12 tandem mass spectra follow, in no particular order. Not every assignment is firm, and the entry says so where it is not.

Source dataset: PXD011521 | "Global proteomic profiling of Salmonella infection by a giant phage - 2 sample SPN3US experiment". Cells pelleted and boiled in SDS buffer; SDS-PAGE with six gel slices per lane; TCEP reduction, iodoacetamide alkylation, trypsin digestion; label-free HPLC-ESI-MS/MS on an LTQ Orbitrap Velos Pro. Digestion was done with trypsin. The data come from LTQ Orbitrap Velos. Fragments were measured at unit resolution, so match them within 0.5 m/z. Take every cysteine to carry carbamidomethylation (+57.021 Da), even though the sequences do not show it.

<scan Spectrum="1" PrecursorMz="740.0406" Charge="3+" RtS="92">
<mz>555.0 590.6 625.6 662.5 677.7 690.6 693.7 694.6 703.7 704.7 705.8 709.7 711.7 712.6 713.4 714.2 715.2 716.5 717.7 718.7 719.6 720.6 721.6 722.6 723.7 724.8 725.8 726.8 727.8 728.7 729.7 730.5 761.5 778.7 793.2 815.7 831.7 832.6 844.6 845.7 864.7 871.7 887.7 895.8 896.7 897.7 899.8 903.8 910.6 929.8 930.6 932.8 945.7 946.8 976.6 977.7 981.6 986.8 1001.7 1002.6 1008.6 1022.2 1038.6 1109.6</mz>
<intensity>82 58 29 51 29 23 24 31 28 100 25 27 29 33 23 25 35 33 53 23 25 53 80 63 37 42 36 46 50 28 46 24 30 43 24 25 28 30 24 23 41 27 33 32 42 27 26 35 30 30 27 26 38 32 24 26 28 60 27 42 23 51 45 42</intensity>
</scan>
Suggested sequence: Q(+0.98)IAAALAQAGNVAGGYVDGMLAR (speculative); QIAAALAQ(+0.98)AGNVAGGYVDGMLAR (speculative); QIAAALAQAGN(+0.98)VAGGYVDGMLAR (speculative)
Too few site-determining ions to place the modification firmly.
Annotated peaks for the leading candidate: 690.6 y14^2 | 729.7 b16^2 | 761.5 y7 | 981.6 y9 | 1038.6 y10 | 1109.6 y11 or b12

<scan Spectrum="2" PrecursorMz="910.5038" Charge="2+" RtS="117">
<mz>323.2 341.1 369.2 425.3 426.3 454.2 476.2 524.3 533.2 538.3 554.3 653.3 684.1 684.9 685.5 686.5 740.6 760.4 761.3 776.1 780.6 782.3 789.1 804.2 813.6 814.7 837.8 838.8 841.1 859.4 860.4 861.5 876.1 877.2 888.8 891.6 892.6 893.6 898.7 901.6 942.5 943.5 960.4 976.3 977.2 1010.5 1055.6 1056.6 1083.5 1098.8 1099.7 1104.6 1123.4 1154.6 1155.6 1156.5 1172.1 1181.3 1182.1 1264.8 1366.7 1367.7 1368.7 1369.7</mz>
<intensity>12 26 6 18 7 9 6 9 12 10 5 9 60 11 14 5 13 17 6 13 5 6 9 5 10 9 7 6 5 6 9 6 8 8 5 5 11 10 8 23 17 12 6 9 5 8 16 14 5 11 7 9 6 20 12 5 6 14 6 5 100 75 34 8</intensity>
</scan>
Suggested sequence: (+42.01)-LNALPDVLEQFIHLR (good)
Annotated peaks: 323.2 b3-18 | 341.1 b3 | 425.3 y3 | 454.2 b4 | 533.2 b5-18 | 538.3 y4 | 684.1 y11^2 | 685.5 y5 | 686.5 y5 iso1 | 740.6 y12^2 | 776.1 y13^2 | 813.6 y6 | 860.4 b8-18 | 901.6 precursor-18^2 | 942.5 y7 | 943.5 y7 iso1 | 1055.6 y8 | 1154.6 y9 | 1155.6 y9 iso1 | 1264.8 b11-18 | 1366.7 y11 | 1367.7 y11 iso1

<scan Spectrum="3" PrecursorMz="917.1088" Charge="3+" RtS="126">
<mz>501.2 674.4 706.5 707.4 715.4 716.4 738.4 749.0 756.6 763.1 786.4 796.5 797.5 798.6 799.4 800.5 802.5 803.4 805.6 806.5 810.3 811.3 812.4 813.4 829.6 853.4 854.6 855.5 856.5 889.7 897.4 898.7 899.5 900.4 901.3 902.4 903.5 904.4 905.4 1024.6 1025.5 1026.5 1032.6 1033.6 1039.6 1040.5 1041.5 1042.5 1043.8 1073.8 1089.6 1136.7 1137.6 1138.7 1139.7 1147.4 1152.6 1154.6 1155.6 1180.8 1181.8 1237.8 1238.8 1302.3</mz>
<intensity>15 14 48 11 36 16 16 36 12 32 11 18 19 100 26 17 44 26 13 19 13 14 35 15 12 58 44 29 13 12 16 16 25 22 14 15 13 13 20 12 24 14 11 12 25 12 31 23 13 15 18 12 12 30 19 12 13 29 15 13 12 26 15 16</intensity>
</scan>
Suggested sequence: DDLLEVAM(+15.99)ELEHIALNDP(+15.99)YFIEK (tentative)
Annotated peaks: 706.5 b12^2 | 738.4 y12^2 or b7-18 | 763.1 b13^2 | 798.6 b14^2 | 812.4 y6 | 813.4 y6 iso1 | 1041.5 y8 | 1042.5 y8 iso1 | 1147.4 y19^2 | 1154.6 y9 | 1155.6 y9 iso1 | 1237.8 b21^2 | 1302.3 b22^2

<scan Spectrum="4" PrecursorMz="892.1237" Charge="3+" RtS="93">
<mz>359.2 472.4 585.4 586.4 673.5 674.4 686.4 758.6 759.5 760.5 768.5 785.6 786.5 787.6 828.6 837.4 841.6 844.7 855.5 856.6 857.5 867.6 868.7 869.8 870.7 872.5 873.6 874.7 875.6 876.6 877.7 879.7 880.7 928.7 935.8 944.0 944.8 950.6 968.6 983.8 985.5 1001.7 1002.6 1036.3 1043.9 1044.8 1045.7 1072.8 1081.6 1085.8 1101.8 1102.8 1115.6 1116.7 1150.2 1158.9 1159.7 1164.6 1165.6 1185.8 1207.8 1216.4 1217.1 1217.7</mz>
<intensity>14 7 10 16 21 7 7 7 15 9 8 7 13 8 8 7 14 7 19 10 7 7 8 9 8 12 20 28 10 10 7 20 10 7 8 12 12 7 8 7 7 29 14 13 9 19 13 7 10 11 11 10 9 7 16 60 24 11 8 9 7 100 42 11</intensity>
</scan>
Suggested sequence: STLKPEGQQALDQLYSQ(+0.98)LSNLDPK (speculative); STLKPEGQQALDQ(+0.98)LYSQLSNLDPK (speculative); STLKPEGQQALDQLYSQLSNLDPK as its M+1 isotope (speculative); STLKPEGQQ(+0.98)ALDQLYSQLSNLDPK (speculative)
Annotated peaks for the leading candidate: 359.2 y3 | 472.4 y4 | 586.4 y5 | 673.5 y6 | 674.4 y6 iso1 | 768.5 y7-18 | 786.5 y7 | 787.6 y7 iso1 | 841.6 b8 | 985.5 y9-17 | 1001.7 b18^2 | 1002.6 y9 | 1036.3 b19-18^2 | 1158.9 b21^2 | 1216.4 b22^2

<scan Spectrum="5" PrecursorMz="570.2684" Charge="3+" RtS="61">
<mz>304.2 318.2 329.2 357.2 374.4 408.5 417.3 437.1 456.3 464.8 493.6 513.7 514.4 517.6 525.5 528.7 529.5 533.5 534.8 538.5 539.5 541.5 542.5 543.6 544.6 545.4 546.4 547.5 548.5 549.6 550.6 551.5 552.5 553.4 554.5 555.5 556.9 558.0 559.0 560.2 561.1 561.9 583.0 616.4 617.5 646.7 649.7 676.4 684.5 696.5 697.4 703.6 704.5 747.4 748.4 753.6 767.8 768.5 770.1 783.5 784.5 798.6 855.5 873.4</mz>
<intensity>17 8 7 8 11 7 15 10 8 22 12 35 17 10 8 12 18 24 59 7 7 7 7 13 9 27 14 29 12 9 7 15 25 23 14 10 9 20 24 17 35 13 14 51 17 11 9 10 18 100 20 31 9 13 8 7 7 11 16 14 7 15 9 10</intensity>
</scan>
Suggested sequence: ITDM(+31.99)QAACGLAQLER (speculative)
Annotated peaks: 304.2 y2 | 417.3 y3 | 538.5 b10-18^2 | 545.4 y4 | 547.5 b10^2 | 583.0 b11^2 | 616.4 y5 | 617.5 y5 iso1 | 646.7 b12^2 | 703.6 b13^2 | 767.8 b14^2 | 798.6 y14^2

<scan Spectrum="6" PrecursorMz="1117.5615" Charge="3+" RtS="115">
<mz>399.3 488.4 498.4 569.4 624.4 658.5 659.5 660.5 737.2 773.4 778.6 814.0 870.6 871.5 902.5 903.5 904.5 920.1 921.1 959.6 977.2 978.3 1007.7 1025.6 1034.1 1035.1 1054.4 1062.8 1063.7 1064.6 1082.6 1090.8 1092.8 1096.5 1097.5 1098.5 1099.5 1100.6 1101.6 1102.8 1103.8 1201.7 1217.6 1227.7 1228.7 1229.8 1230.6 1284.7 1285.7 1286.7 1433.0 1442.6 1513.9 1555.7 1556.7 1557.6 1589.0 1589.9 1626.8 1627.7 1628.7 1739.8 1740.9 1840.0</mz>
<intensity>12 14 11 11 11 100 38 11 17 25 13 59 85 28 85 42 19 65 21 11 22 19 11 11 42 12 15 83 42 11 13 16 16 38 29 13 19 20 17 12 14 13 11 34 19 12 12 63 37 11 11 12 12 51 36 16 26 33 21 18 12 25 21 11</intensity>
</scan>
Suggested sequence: EAD(-18.01)YYLNEHLPDIAIVDLGLPDEDGLSLIR (good)
Annotated peaks: 488.4 y4 | 658.5 y6 | 659.5 y6 iso1 | 737.2 b6 | 773.4 y7 | 778.6 b13^2 | 814.0 b14^2 | 870.6 b15^2 | 902.5 y8 | 903.5 y8 iso1 | 920.1 b16^2 | 1034.1 b18^2 | 1062.8 b19^2 | 1099.5 b9-18 | 1227.7 y11 | 1228.7 y11 iso1 | 1284.7 y12 | 1285.7 y12 iso1 | 1442.6 b12 | 1555.7 b13 | 1556.7 b13 iso1 | 1589.0 b29^2 | 1626.8 b14 | 1627.7 b14 iso1 | 1739.8 b15 | 1740.9 b15 iso1

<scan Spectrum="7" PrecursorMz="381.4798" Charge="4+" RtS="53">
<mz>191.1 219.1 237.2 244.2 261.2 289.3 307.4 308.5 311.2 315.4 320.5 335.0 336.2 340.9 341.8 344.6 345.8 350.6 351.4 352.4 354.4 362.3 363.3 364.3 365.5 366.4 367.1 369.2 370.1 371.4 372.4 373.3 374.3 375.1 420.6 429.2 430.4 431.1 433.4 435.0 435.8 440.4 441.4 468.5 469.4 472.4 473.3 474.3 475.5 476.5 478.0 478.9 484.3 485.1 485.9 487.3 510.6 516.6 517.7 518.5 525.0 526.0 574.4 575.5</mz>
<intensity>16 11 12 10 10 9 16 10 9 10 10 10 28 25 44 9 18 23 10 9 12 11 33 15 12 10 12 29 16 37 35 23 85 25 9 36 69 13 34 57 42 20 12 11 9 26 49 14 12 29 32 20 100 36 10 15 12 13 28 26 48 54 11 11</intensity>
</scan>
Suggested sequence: unknown

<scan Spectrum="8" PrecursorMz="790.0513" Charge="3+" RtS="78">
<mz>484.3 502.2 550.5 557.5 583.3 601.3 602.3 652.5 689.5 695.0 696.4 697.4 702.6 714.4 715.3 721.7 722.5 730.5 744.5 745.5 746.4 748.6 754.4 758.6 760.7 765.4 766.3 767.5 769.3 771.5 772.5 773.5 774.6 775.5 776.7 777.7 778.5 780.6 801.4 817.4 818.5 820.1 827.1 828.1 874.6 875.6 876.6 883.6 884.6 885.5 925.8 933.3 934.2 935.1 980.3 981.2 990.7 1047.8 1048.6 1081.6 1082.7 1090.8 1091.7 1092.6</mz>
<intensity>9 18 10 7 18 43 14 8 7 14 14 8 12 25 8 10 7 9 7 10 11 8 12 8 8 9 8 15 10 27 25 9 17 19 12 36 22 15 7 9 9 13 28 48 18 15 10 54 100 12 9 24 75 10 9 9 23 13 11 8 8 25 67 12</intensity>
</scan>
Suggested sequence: no reliable match

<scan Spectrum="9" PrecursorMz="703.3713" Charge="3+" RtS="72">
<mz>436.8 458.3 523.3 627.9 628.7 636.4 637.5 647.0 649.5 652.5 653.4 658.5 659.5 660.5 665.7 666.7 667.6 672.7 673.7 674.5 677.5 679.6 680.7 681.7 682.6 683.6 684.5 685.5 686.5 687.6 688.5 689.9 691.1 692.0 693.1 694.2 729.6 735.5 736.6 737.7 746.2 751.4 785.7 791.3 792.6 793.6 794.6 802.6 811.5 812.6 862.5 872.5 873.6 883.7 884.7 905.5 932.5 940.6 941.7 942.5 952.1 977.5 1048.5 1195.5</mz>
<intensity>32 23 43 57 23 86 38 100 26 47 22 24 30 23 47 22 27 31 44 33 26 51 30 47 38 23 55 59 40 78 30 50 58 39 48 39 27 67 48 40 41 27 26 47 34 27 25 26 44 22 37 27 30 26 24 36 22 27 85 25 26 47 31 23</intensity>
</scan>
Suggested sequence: ILDYIKP(+15.99)DYVHVLYQGR (tentative)
Annotated peaks: 523.3 y4 | 636.4 y5 | 637.5 y5 iso1 | 687.6 b11^2 | 735.5 y6 | 746.2 y12^2 | 802.6 y13^2 | 872.5 y7 | 932.5 y15-18^2 | 941.7 y15^2

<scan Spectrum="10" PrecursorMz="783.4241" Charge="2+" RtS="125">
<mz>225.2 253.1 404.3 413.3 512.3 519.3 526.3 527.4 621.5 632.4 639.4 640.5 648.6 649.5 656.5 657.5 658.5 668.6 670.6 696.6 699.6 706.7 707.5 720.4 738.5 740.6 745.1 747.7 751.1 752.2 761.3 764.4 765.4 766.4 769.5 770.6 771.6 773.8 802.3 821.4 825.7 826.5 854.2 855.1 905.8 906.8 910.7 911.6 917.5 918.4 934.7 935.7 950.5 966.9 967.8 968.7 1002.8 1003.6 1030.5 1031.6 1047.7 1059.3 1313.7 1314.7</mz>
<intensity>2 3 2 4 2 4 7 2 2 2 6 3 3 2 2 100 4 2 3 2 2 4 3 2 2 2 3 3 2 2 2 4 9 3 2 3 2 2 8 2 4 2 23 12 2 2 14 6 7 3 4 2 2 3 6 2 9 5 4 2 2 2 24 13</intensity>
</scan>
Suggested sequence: (+26.02)-LLPWIDGLLDAGEK (good)
Annotated peaks: 253.1 b2 | 404.3 y4 | 519.3 y5 | 632.4 y6 | 657.5 y12^2 | 764.4 b6 | 802.3 y8 | 821.4 b7 | 917.5 y9 | 918.4 y9 iso1 | 934.7 b8 | 935.7 b8 iso1 | 1030.5 y10 | 1031.6 y10 iso1 | 1047.7 b9 | 1313.7 y12 | 1314.7 y12 iso1

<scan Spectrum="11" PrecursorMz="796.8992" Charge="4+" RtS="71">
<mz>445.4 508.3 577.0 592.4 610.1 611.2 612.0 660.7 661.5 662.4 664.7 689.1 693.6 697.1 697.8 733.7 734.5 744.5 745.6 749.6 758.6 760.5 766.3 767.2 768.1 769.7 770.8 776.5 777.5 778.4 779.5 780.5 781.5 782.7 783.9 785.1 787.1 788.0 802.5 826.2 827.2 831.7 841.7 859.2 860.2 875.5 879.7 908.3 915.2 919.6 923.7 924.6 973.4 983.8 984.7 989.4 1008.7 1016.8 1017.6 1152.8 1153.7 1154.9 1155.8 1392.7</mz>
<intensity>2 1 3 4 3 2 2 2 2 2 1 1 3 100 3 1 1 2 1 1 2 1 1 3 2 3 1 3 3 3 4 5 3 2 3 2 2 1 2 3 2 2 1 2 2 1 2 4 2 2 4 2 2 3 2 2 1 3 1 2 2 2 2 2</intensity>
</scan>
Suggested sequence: RGDYAVNVNYSVQN(+0.98)AGEKPLEVSTFGQLK (tentative); RGDYAVNVNYSVQ(+0.98)NAGEKPLEVSTFGQLK (speculative); RGDYAVNVNYSVQNAGEKPLEVSTFGQLK as its M+1 isotope (speculative)
Annotated peaks for the leading candidate: 445.4 y4 | 577.0 b10^2 | 592.4 y5 | 610.1 y11^2 | 693.6 y6 | 767.2 y14^2 | 776.5 b7 | 780.5 y7 | 781.5 y7 iso1 | 989.4 b9 | 1153.7 b21^2

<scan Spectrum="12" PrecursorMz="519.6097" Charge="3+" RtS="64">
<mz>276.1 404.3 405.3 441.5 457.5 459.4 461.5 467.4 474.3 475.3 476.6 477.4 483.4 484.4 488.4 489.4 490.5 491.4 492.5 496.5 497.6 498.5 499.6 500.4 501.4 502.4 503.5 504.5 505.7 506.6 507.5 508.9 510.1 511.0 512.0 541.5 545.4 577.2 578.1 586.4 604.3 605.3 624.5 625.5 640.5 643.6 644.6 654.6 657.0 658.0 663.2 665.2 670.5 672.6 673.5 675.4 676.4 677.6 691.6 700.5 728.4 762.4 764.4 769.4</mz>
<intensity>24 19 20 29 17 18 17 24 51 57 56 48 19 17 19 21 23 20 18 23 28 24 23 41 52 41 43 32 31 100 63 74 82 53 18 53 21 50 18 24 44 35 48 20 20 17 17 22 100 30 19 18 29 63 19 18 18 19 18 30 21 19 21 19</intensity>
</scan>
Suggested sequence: IANLEVQ(+0.98)LAEAQTR (good)
Annotated peaks: 276.1 y2 | 404.3 y3 | 459.4 y8^2 | 475.3 y4 | 508.9 y9^2 | 577.2 b11^2 | 604.3 y5 | 640.5 b6 | 675.4 y6 | 769.4 b7